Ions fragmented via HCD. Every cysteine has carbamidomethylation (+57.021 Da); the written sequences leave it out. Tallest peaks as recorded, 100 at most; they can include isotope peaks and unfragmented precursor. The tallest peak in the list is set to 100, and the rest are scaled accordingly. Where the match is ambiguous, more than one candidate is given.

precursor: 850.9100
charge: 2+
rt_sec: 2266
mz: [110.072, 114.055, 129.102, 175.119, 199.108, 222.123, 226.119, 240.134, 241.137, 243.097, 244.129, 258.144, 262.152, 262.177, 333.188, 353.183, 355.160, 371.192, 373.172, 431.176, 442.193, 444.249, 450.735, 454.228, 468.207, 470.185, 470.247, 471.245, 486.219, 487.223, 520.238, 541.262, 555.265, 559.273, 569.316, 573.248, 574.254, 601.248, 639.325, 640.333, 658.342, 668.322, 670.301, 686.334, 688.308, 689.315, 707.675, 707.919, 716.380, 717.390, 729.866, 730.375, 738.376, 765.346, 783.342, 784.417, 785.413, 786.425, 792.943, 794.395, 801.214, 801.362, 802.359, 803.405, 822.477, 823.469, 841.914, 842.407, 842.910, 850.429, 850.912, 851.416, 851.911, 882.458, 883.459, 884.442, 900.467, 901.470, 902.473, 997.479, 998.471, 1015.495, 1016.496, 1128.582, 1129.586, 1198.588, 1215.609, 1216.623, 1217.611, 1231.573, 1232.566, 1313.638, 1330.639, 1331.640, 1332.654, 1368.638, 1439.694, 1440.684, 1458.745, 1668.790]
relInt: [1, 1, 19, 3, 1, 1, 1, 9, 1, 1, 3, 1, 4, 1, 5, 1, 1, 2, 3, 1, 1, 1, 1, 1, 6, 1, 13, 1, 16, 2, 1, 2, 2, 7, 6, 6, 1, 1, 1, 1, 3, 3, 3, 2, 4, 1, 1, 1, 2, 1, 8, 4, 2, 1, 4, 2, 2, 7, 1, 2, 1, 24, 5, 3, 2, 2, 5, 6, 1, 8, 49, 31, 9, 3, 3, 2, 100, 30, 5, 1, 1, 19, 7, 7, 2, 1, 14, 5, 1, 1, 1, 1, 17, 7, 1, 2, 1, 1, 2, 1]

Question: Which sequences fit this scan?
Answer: {"(+42.01)-AEKDSLDPSFVHASR": "90%"}

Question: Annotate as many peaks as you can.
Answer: 175.119 y1 +R, 262.152 y2 +S, 333.188 y3 +A, 470.247 y4 +H, 569.316 y5 +V, 716.380 y6 +F, 900.467 y8 +PS, 450.735 y8^2+, 1015.495 y9 +D, 1128.582 y10 +L, 1215.609 y11 +S, 1330.639 y12 +D, 1458.745 y13 +K, 729.866 y13^2+, 794.395 y14^2+ +E, 114.055 b1 +(+42.01)-A, 243.097 b2 +E, 371.192 b3 +K, 486.219 b4 +D, 573.248 b5 +S, 686.334 b6 +L, 801.362 b7 +D, 1231.573 b11, 1368.638 b12 +H, 882.458 y8-H2O, 997.479 y9-H2O, 1198.588 y11-NH3, 353.183 b3-H2O, 468.207 b4-H2O, 668.322 b6-H2O, 658.342 a6, 841.914 p-H2O^2+, 842.407 p-NH3^2+, 850.912 p^2+, 240.134 internal-EK-H2O, 244.129 internal-KD, 258.144 internal-EK, 355.160 internal-EKD-H2O, 373.172 internal-EKD, 431.176 internal-DSLD, 639.325 internal-PSFVHA, 110.072 H immonium, 241.137 internal-EK-H2O 13C, 487.223 b4 13C, 574.254 b5 13C, 640.333 internal-PSFVHA 13C, 717.390 y6 13C, 730.375 y13^2+ 13C, 802.359 b7 13C, 842.910 p-NH3^2+ 13C, 851.416 p^2+ 13C, 851.911 p^2+ 13C2, 901.470 y8 13C, 902.473 y8 13C2, 1016.496 y9 13C, 1129.586 y10 13C, 1216.623 y11 13C, 1232.566 b11 13C, 1331.640 y12 13C, 1332.654 y12 13C2

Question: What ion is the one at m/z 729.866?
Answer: That's y13^2+ at m/z 729.866, in other words the last 13 residues (KDSLDPSFVHASR), charge 2+.

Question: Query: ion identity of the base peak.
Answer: The annotation at m/z 900.467 is y8, which stands for the last 8 residues (PSFVHASR), charge 1+.